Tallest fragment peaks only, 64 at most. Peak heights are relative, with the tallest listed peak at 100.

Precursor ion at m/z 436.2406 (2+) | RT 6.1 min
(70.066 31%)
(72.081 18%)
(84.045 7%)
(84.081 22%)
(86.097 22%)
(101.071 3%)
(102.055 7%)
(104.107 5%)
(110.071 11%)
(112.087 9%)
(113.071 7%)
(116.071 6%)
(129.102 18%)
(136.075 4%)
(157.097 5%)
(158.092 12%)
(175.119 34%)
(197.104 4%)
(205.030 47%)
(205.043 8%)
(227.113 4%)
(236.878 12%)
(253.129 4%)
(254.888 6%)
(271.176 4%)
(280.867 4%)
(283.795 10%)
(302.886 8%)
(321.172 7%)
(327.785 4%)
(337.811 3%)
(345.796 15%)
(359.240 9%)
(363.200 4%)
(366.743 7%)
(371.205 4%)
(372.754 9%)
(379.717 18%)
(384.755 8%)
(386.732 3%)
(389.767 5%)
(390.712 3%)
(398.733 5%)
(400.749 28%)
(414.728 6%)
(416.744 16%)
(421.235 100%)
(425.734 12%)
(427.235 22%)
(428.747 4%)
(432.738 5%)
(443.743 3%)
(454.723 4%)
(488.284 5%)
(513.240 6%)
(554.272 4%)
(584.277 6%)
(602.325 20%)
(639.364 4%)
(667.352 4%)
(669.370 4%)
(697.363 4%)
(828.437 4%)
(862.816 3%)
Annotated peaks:
84.045 E-H2O immonium
86.097 L/I immonium
102.055 E immonium
112.087 R-NH3 immonium
158.092 y1-NH3
175.119 y1
253.129 b2-NH3
271.176 y2-NH3
359.240 y3
371.205 y6-NH3++
379.717 y6++
427.235 parent-H2O++
488.284 y4
513.240 b4
584.277 b5
602.325 y5
669.370 a6
697.363 b6
Best hit: (ac)-ARNEALR (leaning, 80%)
Neutral mass: 870.467 Da

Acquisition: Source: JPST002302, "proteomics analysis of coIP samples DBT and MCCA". organism=Mus musculus. Experimental condition: treatment: IgG control pull-down. Protein cleavage by trypsin. The peptide ions were fragmented by HCD; the mass spectrometer was Q Exactive.